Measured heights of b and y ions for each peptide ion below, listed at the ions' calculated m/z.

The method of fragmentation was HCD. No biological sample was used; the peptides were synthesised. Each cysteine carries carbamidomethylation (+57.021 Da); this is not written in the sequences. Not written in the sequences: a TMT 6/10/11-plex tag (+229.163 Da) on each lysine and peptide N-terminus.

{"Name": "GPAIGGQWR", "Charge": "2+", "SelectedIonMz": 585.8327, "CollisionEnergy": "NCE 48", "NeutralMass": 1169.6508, "ms2": [[175.119, 730, "y1"], [287.192, 510, "b1"], [361.198, 140, "y2"], [384.244, 180, "b2"], [455.282, 1000, "b3"], [489.257, 20, "y3"], [546.278, 50, "y4"], [568.366, 300, "b4"], [603.300, 120, "y5"], [625.387, 230, "b5"], [682.409, 210, "b6"], [716.384, 50, "y6"], [787.421, 50, "y7"], [810.467, 50, "b7"], [884.474, 40, "y8"]]}

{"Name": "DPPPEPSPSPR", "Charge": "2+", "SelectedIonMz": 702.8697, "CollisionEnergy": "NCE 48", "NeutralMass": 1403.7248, "ms2": [[175.119, 183, "y1"], [272.172, 204, "y2"], [320.674, 11, "y6 2+"], [345.197, 1000, "b1"], [359.204, 32, "y3"], [442.250, 409, "b2"], [456.257, 204, "y4"], [482.248, 11, "y9 2+"], [539.303, 32, "b3"], [543.289, 75, "y5"], [640.341, 667, "y6"], [765.398, 54, "b5"], [769.384, 43, "y7"], [866.437, 140, "y8"], [963.489, 75, "y9"], [1060.542, 161, "y10"]]}

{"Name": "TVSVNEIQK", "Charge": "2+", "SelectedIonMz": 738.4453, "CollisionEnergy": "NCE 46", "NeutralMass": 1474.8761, "ms2": [[331.218, 1000, "b1"], [376.276, 410, "y1"], [430.286, 520, "b2"], [504.334, 310, "y2"], [517.318, 800, "b3"], [616.387, 230, "b4"], [617.418, 160, "y3"], [730.430, 410, "b5"], [746.461, 50, "y4"], [859.472, 320, "b6"], [860.504, 150, "y5"], [959.572, 20, "y6"], [972.556, 40, "b7"], [1046.604, 40, "y7"]]}